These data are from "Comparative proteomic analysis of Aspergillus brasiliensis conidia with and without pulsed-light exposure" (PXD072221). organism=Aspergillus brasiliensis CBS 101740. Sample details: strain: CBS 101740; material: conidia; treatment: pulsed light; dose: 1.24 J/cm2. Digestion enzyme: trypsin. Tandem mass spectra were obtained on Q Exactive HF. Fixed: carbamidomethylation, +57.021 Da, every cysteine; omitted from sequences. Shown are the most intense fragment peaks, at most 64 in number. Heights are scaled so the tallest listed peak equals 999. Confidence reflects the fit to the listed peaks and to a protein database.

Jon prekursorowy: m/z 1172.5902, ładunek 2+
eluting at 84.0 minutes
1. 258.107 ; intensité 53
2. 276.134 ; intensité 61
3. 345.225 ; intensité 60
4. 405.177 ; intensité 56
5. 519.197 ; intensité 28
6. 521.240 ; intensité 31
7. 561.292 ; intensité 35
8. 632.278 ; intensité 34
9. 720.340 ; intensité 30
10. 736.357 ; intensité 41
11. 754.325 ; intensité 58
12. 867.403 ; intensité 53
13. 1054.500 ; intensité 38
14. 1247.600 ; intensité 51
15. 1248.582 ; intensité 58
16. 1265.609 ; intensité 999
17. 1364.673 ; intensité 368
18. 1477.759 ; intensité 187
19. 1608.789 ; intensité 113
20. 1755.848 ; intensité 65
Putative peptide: LAFQEFMIVPNTASSFSEGLR (90%)
Chemical formula: C106H162N26O32S
Calculated monoisotopic mass: 2343.1569 Da
Bond coverage: 8 of 20
Protein: Enolase (ASPBRDRAFT_129036, A0A1L9UGE4)
Residues: 164-184
Protein's organism: Aspergillus brasiliensis
Neutral mass: 2343.166 Da
Matched peaks:
internal QE 258.11
internal FQ 276.13
y3 345.23
internal EFMI 521.24
y5 561.29
b6 736.36
b7 867.40
y10 1054.50
y12-H2O 1247.60
y12-NH3 1248.58
y12 1265.61
y13 1364.67
y14 1477.76
y15 1608.79
y16 1755.85